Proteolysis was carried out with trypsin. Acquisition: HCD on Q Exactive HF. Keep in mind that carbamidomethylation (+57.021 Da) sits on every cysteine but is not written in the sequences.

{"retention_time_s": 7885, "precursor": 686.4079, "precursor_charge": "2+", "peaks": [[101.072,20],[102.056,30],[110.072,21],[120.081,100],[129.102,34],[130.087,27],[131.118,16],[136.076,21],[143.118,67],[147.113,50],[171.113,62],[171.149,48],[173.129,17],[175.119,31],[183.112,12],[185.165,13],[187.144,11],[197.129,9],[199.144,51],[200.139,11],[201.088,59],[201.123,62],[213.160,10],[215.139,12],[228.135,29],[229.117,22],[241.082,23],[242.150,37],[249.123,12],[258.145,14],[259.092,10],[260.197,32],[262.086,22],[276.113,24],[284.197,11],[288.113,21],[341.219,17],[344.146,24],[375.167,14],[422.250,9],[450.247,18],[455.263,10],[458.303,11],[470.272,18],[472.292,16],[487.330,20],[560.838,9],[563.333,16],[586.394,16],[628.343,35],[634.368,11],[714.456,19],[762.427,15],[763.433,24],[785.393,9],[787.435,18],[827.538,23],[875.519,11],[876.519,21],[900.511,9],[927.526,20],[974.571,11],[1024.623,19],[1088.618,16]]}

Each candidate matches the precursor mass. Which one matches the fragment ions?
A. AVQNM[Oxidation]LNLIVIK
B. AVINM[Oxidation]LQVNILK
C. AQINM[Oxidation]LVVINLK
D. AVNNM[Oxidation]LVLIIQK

Candidate B. b and y ions matched in the spectrum: 3 for A, 10 for B, 4 for C and 2 for D.

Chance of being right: 0.99
Peak annotations: y1 at 147.113, y2 at 260.197, y4 at 487.330, y5 at 586.394, y6 at 714.456, y7 at 827.538, y8 at 974.571, y9 at 1088.618, b2 at 171.113, b3 at 284.197, y1-H2O at 129.102, y1-NH3 at 130.087, y9-CH4SO at 1024.623, a2 at 143.118, internal LQV at 341.219, internal LQVN at 455.263, immonium Q at 101.072